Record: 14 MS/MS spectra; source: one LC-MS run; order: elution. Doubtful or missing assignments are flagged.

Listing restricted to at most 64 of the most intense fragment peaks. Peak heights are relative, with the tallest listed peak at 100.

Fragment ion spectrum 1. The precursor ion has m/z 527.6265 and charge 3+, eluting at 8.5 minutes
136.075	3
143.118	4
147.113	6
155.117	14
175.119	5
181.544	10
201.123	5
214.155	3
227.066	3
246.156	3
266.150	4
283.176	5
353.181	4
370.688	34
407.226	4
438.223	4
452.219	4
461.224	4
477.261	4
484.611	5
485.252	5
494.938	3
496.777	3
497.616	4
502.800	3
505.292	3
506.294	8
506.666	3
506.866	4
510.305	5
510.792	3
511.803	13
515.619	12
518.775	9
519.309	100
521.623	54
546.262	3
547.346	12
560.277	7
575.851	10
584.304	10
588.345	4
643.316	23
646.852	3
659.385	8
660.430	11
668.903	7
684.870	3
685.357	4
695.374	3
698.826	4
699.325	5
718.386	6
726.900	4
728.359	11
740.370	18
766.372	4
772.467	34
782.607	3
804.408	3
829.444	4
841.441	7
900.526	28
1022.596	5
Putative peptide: EDSVKPGAHLTVK[Lactyl]K
Assignment confidence: 0.35
Next best: none of these [0.65]
Interpreted peaks:
y1: 147.113
y4: 547.346
y5: 660.430
y9: 1022.596
y9(2+): 511.803
y10(2+): 575.851
y12(2+): 668.903
y13(3+): 484.611
b9(2+): 461.224
y9-18(2+): 502.800
b2-18: 227.066
b8-18: 766.372
b9-18(2+): 452.219
precursor-18(3+): 521.623
int. KPG: 283.176

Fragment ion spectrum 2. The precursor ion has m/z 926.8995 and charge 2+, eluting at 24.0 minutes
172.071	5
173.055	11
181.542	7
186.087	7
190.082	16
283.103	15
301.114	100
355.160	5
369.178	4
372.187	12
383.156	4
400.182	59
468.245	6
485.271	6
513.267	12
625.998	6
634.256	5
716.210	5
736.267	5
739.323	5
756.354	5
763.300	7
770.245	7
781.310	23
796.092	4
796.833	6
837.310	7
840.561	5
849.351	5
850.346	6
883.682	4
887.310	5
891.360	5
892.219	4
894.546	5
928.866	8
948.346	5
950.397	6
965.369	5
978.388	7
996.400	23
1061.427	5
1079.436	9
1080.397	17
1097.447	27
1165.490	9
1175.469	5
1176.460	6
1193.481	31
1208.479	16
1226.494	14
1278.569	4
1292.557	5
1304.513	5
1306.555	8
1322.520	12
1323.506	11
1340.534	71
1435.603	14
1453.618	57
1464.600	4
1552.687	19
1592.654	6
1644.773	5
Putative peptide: DGQVINETSQH[Oxidation]HDDLE
Assignment confidence: 0.35
Next best: DGQVINETSQHH[Oxidation]DDLE [0.35]; none of these [0.30]
The peaks do not settle the modification site.
Interpreted peaks (top candidate):
y6: 781.310
y8: 996.400
y9: 1097.447
y10: 1226.494
y11: 1340.534
y12: 1453.618
y13: 1552.687
b2: 173.055
b3: 301.114
b4: 400.182
b5: 513.267
b7: 756.354
b13(2+): 739.323
b14: 1592.654
b14(2+): 796.833
y6-18: 763.300
y7-18: 891.360
y8-18: 978.388
y9-18: 1079.436
y10-18: 1208.479
y11-18: 1322.520
y11-17: 1323.506
y12-18: 1435.603
b3-18: 283.103
b4-17: 383.156
a4: 372.187
a5: 485.271
int. GQ: 186.087

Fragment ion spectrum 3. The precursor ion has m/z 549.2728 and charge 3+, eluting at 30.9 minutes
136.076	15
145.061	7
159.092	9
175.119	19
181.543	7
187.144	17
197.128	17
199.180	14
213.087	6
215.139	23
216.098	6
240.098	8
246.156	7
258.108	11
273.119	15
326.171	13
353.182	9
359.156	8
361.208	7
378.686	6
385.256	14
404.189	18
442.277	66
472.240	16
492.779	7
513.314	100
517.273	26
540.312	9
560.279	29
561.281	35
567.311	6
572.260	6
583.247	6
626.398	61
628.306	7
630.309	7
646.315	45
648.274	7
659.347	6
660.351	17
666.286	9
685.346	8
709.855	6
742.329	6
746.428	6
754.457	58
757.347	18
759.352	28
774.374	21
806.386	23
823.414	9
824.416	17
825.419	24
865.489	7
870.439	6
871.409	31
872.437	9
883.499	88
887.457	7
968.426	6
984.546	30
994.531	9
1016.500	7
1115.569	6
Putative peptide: TNEK[Carboxymethyl]VELQELNDR
Assignment confidence: 0.75
Next best: none of these [0.25]
Interpreted peaks:
y1: 175.119
y3: 404.189
y4: 517.273
y5: 646.315
y6: 774.374
y7: 887.457
y8: 1016.500
y9: 1115.569
b2: 216.098
b5: 630.309
b6: 759.352
b7: 872.437
y2-17: 273.119
y5-18: 628.306
y6-17: 757.347
y6-18(2+): 378.686
y7-17: 870.439
b6-17: 742.329

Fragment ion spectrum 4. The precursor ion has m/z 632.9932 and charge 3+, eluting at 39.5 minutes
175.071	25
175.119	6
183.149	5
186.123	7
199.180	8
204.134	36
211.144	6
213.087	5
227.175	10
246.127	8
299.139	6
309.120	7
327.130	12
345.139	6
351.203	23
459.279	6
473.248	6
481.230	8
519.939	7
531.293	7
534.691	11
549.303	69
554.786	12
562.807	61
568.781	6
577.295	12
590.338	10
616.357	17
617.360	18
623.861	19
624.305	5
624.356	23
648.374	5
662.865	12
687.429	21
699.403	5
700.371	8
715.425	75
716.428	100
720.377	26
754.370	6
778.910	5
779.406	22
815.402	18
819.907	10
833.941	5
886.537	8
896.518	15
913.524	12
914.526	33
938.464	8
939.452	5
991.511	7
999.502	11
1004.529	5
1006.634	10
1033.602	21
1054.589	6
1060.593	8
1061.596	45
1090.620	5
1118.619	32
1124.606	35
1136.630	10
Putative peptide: ETNLDSLPLVDTHSK[Lactyl]R
Assignment confidence: 0.65
Next best: none of these [0.35]
Interpreted peaks:
y1: 175.119
y5: 700.371
y6: 815.402
y9: 1124.606
y9(2+): 562.807
y11(2+): 662.865
y12(2+): 720.377
y14(2+): 833.941
b3: 345.139
b2-18: 213.087
b3-18: 327.130

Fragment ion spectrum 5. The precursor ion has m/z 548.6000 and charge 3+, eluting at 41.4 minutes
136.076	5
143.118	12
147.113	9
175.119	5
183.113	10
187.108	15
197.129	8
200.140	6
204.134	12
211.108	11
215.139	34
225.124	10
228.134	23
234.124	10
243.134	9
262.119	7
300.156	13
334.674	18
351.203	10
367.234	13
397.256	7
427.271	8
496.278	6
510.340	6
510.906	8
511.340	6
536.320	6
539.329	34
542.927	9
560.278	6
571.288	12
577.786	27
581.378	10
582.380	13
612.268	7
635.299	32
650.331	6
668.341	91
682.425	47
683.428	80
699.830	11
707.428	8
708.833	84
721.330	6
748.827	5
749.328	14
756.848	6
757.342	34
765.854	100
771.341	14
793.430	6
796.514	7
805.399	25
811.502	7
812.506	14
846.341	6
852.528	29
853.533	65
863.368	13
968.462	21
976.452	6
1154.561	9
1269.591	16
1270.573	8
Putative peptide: INFDK[Carboxymethyl]YHPGYFGK
Assignment confidence: 0.75
Next best: none of these [0.25]
Interpreted peaks:
y1: 147.113
y2: 204.134
y3: 351.203
y5: 571.288
y6: 668.341
y6(2+): 334.674
y7: 805.399
y8: 968.462
y9: 1154.561
y9(2+): 577.786
y10: 1269.591
y10(2+): 635.299
y11(2+): 708.833
y12(2+): 765.854
y12(3+): 510.906
b2: 228.134
b7: 976.452
y2-17: 187.108
y11-18(2+): 699.830
y12-18(2+): 756.848
y12-17(2+): 757.342
b2-17: 211.108
a2: 200.140
precursor-17(3+): 542.927
int. NF-28: 234.124
int. NF: 262.119
int. FDK[Carboxymethyl]Y: 612.268
Y immonium: 136.076

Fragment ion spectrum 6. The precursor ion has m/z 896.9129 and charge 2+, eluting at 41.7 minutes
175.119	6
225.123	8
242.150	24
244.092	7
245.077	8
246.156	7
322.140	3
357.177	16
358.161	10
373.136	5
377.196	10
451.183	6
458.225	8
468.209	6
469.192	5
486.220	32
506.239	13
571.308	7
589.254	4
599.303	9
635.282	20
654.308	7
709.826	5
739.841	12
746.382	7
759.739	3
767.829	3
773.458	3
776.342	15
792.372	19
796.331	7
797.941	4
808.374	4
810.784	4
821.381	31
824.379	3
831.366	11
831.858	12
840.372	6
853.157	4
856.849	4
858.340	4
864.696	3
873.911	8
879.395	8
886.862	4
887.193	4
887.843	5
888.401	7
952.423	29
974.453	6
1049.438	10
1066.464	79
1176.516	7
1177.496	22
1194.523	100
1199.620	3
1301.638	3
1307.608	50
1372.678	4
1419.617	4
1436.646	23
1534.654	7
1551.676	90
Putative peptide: LQDEIQNMK[Carboxymethyl]EEMAR
Assignment confidence: 0.75
Next best: none of these [0.25]
Interpreted peaks:
y1: 175.119
y2: 246.156
y3: 377.196
y4: 506.239
y5: 635.282
y6: 821.381
y7: 952.423
y8: 1066.464
y9: 1194.523
y10: 1307.608
y10(2+): 654.308
y11: 1436.646
y12: 1551.676
y12(2+): 776.342
y13(2+): 840.372
b2: 242.150
b3: 357.177
b4: 486.220
b5: 599.303
y8-17: 1049.438
y9-18: 1176.516
y9-17: 1177.496
y9-17(2+): 589.254
y11-17: 1419.617
y11-18(2+): 709.826
y12-17: 1534.654
y12-17(2+): 767.829
y13-18(2+): 831.366
y13-17(2+): 831.858
b2-17: 225.123
b4-18: 468.209
b4-17: 469.192
b7-17: 824.379
a4: 458.225
a5: 571.308
precursor-17(2+): 888.401
int. QD: 244.092
int. DE: 245.077
int. DEI: 358.161
int. QDE: 373.136

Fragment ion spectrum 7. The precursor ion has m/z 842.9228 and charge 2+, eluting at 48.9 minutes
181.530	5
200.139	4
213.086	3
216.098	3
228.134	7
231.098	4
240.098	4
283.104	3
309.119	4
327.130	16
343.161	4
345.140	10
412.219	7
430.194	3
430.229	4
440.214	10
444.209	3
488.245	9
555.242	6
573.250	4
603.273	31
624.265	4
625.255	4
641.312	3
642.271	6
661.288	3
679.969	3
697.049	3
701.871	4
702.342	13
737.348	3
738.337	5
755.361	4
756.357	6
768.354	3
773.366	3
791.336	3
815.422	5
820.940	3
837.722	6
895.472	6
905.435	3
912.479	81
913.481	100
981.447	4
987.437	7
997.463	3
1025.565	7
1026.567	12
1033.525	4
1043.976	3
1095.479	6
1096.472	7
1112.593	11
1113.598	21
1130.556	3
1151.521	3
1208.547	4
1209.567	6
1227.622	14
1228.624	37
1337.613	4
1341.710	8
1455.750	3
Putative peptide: ETNLDSLPLVDTH[Oxidation]SK
Assignment confidence: 0.60
Next best: none of these [0.40]
Interpreted peaks:
y4: 488.245
y5: 603.273
y6: 702.342
y7: 815.422
y8: 912.479
y9: 1025.565
y10: 1112.593
y11: 1227.622
b2: 231.098
b3: 345.140
b5: 573.250
b7: 773.366
b2-18: 213.086
b3-18: 327.130
b4-18: 440.214
b5-18: 555.242
b6-18: 642.271
b7-18: 755.361
int. NL-28: 200.139
int. TN: 216.098
int. NL: 228.134
int. NLD: 343.161
int. NLDS: 430.194
int. TNLD: 444.209

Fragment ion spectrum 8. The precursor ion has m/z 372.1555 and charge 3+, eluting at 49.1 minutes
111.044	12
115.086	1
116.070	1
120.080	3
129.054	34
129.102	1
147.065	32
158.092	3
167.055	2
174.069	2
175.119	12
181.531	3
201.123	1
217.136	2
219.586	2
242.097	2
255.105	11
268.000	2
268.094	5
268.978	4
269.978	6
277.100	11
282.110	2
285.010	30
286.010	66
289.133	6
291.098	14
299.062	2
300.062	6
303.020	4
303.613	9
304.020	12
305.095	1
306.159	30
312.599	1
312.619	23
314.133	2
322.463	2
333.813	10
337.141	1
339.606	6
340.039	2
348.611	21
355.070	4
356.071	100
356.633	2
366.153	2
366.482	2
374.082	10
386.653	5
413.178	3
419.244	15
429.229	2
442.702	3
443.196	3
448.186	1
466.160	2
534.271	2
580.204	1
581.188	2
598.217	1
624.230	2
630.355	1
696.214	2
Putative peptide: DNLAEDIMR with a calcium ion in place of two protons (+37.947 Da); the site is not settled
Assignment confidence: 0.40
Next best: none of these [0.60]
Interpreted peaks:
y1: 175.119
y2: 306.159
y3: 419.244
y4: 534.271
y6(2+): 386.653
y7(2+): 443.196
y8(3+): 333.813
b5: 581.188
b6: 696.214
y1-17: 158.092
y2-17: 289.133
precursor-18(3+): 366.153
precursor-17(3+): 366.482

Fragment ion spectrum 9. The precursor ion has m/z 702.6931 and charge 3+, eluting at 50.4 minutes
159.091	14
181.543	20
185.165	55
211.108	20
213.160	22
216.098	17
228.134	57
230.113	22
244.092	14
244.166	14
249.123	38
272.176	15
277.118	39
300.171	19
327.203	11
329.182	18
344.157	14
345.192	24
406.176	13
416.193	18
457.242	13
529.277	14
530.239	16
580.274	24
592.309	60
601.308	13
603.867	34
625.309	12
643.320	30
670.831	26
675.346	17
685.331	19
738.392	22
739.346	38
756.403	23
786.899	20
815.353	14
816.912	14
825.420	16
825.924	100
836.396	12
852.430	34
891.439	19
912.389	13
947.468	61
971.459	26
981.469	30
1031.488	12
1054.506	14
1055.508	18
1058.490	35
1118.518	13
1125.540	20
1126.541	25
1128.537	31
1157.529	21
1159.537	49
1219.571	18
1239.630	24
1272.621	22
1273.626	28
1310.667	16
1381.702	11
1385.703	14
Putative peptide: unknown

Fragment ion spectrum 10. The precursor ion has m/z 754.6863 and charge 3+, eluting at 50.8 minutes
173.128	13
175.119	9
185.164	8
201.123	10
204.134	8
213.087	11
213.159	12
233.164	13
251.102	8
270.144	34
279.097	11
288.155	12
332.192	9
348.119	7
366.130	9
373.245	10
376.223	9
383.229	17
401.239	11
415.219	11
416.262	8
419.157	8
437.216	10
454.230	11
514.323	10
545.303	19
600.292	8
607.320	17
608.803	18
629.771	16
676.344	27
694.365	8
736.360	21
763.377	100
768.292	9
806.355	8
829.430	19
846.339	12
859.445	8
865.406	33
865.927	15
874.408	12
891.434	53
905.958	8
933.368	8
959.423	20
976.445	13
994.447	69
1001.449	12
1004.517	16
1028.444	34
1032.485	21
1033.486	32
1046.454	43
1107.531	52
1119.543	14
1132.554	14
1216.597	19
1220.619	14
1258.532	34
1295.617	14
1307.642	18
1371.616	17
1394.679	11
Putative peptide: IFC[Propionamide]C[Carbamidomethyl]HGGLSPDLQSMEQIR
Assignment confidence: 0.70
Next best: none of these [0.30]
Interpreted peaks:
y1: 175.119
y3: 416.262
y4: 545.303
y5: 676.344
y6: 763.377
y7: 891.434
y8: 1004.517
y9: 1119.543
y10: 1216.597
y10(2+): 608.803
y17(2+): 1001.449
b7: 846.339
b8: 959.423
b9: 1046.454
b11: 1258.532
b11(2+): 629.771
b12: 1371.616
y7-17: 874.408
y7-18(2+): 437.216
y10-17(2+): 600.292
b9-18: 1028.444
a2: 233.164
int. LS-28: 173.128
int. LS: 201.123
int. PD: 213.087
int. SME: 348.119
int. PDLQ: 454.230

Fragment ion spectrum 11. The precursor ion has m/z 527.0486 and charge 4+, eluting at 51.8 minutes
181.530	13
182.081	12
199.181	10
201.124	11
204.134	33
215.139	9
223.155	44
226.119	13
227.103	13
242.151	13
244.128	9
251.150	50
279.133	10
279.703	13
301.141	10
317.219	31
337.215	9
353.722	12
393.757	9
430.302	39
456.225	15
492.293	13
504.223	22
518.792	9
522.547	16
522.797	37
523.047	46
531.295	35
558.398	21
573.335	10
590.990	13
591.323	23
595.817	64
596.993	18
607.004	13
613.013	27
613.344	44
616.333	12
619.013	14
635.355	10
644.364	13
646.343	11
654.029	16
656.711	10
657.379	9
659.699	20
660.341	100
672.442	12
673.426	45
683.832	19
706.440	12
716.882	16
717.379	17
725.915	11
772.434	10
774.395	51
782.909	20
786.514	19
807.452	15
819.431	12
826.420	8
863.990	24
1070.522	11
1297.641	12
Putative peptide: HLQLAIRNDEELN[Deamidated]KLLGK
Assignment confidence: 0.99
Next best: none found
Calculated mass: 2104.1641 Da
Intensity explained: 58%
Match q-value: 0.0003
Interpreted peaks:
y2: 204.134
y3: 317.219
y4: 430.302
y5: 558.398
y5(2+): 279.703
y6: 673.426
y6(2+): 337.215
y7: 786.514
y7(2+): 393.757
y9(2+): 522.797
y14(2+): 807.452
y15(2+): 863.990
y16(3+): 619.013
y17(3+): 656.711
b2: 251.150
b4: 492.293
b9(2+): 531.295
b10(2+): 595.817
b11(2+): 660.341
b12(2+): 716.882
b13(2+): 774.395
b15(3+): 596.993
a2: 223.155
precursor-18(4+): 522.547
int. LQ: 242.151
int. N[Deamidated]K: 244.128
b12(2+)+i: 717.379

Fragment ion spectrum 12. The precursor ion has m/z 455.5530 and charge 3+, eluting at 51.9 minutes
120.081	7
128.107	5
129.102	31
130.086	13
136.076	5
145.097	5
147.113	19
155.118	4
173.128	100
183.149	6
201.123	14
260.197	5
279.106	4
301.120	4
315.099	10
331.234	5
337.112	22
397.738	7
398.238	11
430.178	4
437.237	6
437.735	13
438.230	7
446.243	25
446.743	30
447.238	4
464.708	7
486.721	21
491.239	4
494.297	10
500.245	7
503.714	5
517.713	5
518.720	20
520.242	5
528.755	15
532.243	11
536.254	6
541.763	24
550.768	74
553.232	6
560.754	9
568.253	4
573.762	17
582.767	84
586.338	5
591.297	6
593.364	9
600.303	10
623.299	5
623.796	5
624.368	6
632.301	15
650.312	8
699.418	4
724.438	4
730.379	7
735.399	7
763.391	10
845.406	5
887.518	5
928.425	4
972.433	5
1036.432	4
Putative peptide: TVTAM[Oxidation]DVVYALK and a calcium ion in place of two protons (+37.947 Da), position not fixed by the fragments
Assignment confidence: 0.90
Next best: none found
Source protein: Histone H4 (H4C1, P62805)
Protein positions: 81-92
Interpreted peaks:
y1: 147.113
y2: 260.197
y3: 331.234
y4: 494.297
y5: 593.364
y7: 845.406
y9(2+): 532.243
y10(2+): 582.767
y11(2+): 632.301
b2: 201.123
b5: 520.242
y1-18: 129.102
y1-17: 130.086
y9-64(2+): 500.245
y10-64(2+): 550.768
y10-18(2+): 573.762
y11-64(2+): 600.303
y11-18(2+): 623.299
a2: 173.128
Y immonium: 136.076
y11-18(2+)+i: 623.796

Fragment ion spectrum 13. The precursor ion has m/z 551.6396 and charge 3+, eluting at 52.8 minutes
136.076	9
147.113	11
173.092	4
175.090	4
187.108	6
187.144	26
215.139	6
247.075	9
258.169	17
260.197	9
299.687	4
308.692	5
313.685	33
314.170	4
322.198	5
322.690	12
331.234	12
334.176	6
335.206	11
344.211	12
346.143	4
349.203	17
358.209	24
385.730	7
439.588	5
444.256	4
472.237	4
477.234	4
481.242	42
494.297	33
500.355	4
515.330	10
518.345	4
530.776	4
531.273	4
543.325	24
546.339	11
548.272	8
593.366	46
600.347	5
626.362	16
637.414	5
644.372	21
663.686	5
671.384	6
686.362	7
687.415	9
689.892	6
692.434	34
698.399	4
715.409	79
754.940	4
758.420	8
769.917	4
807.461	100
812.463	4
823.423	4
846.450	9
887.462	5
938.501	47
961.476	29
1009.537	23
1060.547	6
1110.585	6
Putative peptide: RK[Carboxymethyl]TVTAMDVVYALK
Assignment confidence: 0.70
Next best: none of these [0.30]
Interpreted peaks:
y1: 147.113
y2: 260.197
y3: 331.234
y4: 494.297
y5: 593.366
y6: 692.434
y7: 807.461
y8: 938.501
y9: 1009.537
y10: 1110.585
b3: 444.256
b4: 543.325
b5: 644.372
b5(2+): 322.690
b6: 715.409
b6(2+): 358.209
b7: 846.450
b8: 961.476
b8(2+): 481.242
b9: 1060.547
b9(2+): 530.776
b5-18: 626.362
b5-18(2+): 313.685
b6-18(2+): 349.203
b8-18(2+): 472.237
a4: 515.330
a6: 687.415
int. TA: 173.092
int. MD: 247.075
int. DVV: 314.170
int. VYA: 334.176
int. MDV: 346.143
int. DVVY: 477.234
Y immonium: 136.076
b9(2+)+i: 531.273

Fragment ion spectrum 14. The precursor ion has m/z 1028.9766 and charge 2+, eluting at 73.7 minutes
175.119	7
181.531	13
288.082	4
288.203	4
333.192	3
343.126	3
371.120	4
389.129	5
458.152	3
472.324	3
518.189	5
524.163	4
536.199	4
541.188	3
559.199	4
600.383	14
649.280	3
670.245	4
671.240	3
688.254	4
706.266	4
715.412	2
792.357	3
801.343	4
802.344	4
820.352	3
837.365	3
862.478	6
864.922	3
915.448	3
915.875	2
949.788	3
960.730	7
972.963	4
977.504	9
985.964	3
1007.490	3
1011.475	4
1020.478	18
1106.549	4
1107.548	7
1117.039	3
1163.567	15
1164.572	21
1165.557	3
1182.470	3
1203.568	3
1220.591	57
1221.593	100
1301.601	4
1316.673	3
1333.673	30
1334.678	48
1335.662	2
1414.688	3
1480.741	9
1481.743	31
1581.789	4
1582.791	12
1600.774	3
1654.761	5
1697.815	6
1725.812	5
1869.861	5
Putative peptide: STN[Deamidated]GDTFLGGEDFDQALLR
Assignment confidence: 0.35
Next best: none of these [0.65]
Interpreted peaks:
y1: 175.119
y2: 288.203
y4: 472.324
y5: 600.383
y6: 715.412
y7: 862.478
y8: 977.504
y9: 1106.549
y10: 1163.567
y11: 1220.591
y12: 1333.673
y13: 1480.741
y14: 1581.789
b8: 837.365
y11-17: 1203.568
b4-18: 343.126
b5-18: 458.152
b6-18: 559.199
b7-18: 706.266
int. N[Deamidated]GD: 288.082
int. TN[Deamidated]GD: 389.129
y10+i: 1164.572
y12+i: 1334.678

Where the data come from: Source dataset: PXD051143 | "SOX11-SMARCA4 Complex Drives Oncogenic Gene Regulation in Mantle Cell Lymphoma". Biological source: Homo sapiens. Sample conditions: strain: JVM2; material: nuclear protein extract; genotype: BioID2 only (control); treatment: doxycycline 0.1 ug/mL and biotin 50 uM; time: 24 h; extract: streptavidin pull-down of biotinylated proteins. Enzyme: trypsin. The fragmentation method was HCD, and the measurements were made on Orbitrap Fusion Lumos.